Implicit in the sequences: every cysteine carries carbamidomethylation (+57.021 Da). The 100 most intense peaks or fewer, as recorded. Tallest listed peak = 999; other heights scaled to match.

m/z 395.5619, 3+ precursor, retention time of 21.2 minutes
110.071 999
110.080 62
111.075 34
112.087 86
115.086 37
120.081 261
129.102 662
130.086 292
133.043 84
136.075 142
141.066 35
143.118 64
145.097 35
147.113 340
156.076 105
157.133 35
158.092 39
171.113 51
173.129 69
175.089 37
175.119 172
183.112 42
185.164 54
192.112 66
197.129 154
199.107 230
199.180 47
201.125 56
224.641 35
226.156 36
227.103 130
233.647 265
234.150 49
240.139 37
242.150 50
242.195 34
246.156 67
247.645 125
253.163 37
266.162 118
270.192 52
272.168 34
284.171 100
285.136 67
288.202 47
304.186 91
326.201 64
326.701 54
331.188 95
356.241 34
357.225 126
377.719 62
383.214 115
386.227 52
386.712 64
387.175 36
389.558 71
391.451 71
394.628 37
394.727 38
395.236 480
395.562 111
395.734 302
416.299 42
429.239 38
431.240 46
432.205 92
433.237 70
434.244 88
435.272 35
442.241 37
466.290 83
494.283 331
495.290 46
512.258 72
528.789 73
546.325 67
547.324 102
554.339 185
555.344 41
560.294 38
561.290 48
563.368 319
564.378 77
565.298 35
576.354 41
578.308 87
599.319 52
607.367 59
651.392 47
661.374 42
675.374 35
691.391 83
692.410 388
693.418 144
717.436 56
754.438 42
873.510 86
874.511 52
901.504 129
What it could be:
1. RISHLFFHK	99%
PTMs: none; Explained intensity: 44%; Cleavages seen: 7 of 8; Precursor neutral mass: 1183.664 Da; Order taken from the database: R1-I2
Fragment assignments:
- 110.071: imm. H
- 111.075: imm. H isotope
- 112.087: imm. R-NH3
- 120.081: imm. F
- 129.102: y1-H2O+
- 130.086: y1-NH3+
- 147.113: y1+
- 242.195: a2+
- 247.645: b4++
- 253.163: b2-NH3+
- 266.162: y2-H2O+
- 270.192: b2+
- 284.171: y2+
- 304.186: b5++
- 357.225: b3+
- 377.719: b6++
- 389.558: prec-H2O+++
- 395.562: prec+++
- 431.240: y3+
- 432.205: FFH internal
- 466.290: a4+
- 494.283: b4+
- 495.290: b4+ isotope
- 560.294: y4-H2O+
- 578.308: y4+
- 607.367: b5+
- 691.391: y5+
- 754.438: b6+
- 873.510: a7+
- 874.511: a7+ isotope
- 901.504: b7+

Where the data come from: Species in the dataset: Homo sapiens and Mus musculus. Digestion protease: trypsin. Fragmented using HCD.